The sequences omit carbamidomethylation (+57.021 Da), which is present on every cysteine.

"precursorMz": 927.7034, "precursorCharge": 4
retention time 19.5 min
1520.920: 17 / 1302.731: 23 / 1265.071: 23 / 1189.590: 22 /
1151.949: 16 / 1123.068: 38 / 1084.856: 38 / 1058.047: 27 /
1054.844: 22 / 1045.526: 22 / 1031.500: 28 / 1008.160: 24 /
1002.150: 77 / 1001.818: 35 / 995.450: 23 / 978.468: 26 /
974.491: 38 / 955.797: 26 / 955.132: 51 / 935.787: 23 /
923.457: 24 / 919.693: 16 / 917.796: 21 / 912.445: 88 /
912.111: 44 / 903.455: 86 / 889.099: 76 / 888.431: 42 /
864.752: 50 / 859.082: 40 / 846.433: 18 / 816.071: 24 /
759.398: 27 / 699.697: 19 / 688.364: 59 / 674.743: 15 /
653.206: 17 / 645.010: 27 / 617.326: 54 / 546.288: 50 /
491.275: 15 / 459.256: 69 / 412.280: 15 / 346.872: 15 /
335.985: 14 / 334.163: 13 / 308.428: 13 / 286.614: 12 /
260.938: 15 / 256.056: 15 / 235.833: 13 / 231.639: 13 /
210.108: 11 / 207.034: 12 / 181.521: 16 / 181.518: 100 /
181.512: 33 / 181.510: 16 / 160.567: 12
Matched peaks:
y(5)	459.256
y(6)	546.288
y(7)	617.326
y(8)	688.364
y(9)	759.398
y(10)	846.433
b(22)+++	864.752
b(23)+++	888.431
y(11)	903.455
b(24)+++	912.111
b(24)+++ 13C	912.445
precursor-NH3++++	923.457
b(25)+++	935.787
y(12)	974.491
y(13)	1045.526
b(30)+++	1054.844
b(19)++	1123.068
Sequences that fit:
#1 KILAQYCGRPLPHEISSYMMSEAAAGSAAASPSGAK - 90%
Monoisotopic mass: 3706.7906 Da
Backbone bonds with an ion: 11 of 35
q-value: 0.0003
Protein match: Uncharacterized protein (CHLRE_07g350350v5, A8IU61)
Position in protein: 476-511

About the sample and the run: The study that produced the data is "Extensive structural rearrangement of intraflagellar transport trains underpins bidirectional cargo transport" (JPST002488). Taxonomy: Chlamydomonas reinhardtii. The study determines the structure of retrograde intraflagellar transport trains in Chlamydomonas cilia using cryo-electron tomography and in situ cross-linking mass spectrometry. Cilia from a temperature-sensitive dynein-2 mutant, shifted to the restrictive temperature to enrich retrograde trains, were cross-linked with DSSO during deciliation. Size-exclusion fractions of the digest were analysed by LC-MS in two independent preparations. Experimental condition: strain: CC-4422 (dhc1b-3, mt+); genotype: dhc1b-3 temperature-sensitive dynein-2 heavy chain mutant; material: cilia; treatment: 34 °C for 10 hours, in situ DSSO cross-linking; medium: Tris-acetate-phosphate (TAP); extract: DSSO cross-linked peptides, size exclusion chromatography fraction; fraction: SEC B2. The enzyme used for digestion was trypsin. Analysis was carried out on Orbitrap Eclipse.